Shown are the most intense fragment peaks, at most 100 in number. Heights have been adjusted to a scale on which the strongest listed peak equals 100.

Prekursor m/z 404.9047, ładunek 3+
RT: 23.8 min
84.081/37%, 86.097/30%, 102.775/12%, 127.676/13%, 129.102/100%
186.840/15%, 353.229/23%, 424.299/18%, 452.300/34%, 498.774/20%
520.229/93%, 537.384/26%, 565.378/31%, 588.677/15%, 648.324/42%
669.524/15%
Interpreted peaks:
- y4, 520.23
- y5, 648.32
- b3, 353.23
- b4, 452.30
- b5, 565.38
- a5, 537.38
- Imm-K-NH3, 84.08
- Imm-L/I, 86.10
Suggested sequence: RPVVLKGC[Carbamidomethyl]QR [0.90]
PTMs: carbamidomethylation on C8 | Chemical formula: C51H93N19O13S | Calculated mass: 1211.6921 Da | Mass error: +0.1 ppm | Matched intensity: 60% | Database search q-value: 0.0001 | Observed mass: 1211.692 Da

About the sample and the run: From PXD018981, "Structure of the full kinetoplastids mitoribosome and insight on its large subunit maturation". The study covers Leishmania tarentolae and Trypanosoma cruzi cruzi. Enzyme: trypsin. The measurements were made on Q Exactive.